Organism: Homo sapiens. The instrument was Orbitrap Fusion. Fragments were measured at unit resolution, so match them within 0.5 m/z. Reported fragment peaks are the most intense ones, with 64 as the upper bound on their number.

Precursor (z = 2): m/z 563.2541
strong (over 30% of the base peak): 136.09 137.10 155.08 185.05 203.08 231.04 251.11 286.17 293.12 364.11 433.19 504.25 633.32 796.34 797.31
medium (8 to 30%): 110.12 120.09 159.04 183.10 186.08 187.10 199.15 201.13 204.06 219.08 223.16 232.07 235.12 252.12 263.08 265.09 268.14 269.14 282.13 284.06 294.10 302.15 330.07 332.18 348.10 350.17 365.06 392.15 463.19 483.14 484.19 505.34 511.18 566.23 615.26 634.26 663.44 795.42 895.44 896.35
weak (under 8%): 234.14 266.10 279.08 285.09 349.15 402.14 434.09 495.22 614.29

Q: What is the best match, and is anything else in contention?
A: DDVYEAFMK[Label:13C(6)15N(2)] - 0.99

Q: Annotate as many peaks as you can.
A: y1 (155.08), y2 (286.17), y3 (433.19), y4 (504.25), y5 (633.32), y6 (796.34), y7 (895.44), b2 (231.04), b3 (330.07), y2-H2O (268.14), y5-H2O (615.26), a2 (203.08), a3 (302.15), immonium F (120.09), immonium Y (136.09), y3 iso1 (434.09), y4 iso1 (505.34), y5 iso1 (634.26), y6 iso1 (797.31), y7 iso1 (896.35)